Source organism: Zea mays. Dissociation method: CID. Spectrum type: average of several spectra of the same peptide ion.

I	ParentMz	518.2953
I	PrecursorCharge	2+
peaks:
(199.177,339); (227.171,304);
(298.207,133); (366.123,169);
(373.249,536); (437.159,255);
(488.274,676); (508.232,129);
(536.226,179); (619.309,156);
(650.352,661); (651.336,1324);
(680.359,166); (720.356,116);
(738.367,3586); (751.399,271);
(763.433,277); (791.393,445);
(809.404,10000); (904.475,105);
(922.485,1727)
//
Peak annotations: y3 +VVR (373.249); y4 +D (488.274); y5 +Y (651.336); y6 +S (738.367); y7 +A (809.404); y8 +L (922.485); b2 +LL (227.171); b3 +A (298.207); y6-H2O (720.356); y7-H2O (791.393); y8-H2O (904.475); a2 (199.177); int(SYD) (366.123); int(ASYD) (437.159)
Peptide: LLASYDVVR, 0.99
Modifications: none | Calculated monoisotopic mass: 1034.5760 Da | Explained intensity: 91% | Species: Zea mays